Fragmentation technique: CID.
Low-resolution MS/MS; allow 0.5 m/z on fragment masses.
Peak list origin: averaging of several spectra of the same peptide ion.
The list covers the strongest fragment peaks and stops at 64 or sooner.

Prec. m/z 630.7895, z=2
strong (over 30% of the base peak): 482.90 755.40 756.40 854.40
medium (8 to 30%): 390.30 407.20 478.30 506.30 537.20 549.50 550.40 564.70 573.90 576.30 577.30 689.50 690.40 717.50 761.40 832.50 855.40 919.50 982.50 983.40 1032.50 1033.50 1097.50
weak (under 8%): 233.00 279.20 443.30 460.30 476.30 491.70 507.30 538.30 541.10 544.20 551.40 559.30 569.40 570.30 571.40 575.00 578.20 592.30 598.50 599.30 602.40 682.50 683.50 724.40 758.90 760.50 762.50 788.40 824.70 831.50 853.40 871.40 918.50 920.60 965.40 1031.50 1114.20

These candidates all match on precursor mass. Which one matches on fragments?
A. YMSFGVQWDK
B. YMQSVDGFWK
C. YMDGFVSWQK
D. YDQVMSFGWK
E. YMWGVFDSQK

The answer is D, YDQVMSFGWK.

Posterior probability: 99%
Fragment annotation:
279.20: b2+
390.30: y3+
407.20: b3+
478.30: a4+
482.90: y8-H2O++
506.30: b4+
507.30: b4+ iso1
537.20: y4+
538.30: y4+ iso1
549.50: y9++
724.40: b6+
755.40: y6+
756.40: y6+ iso1
853.40: b7-H2O+
854.40: y7+
855.40: y7+ iso1
871.40: b7+
965.40: y8-NH3+
982.50: y8+
983.40: y8+ iso1
1097.50: y9+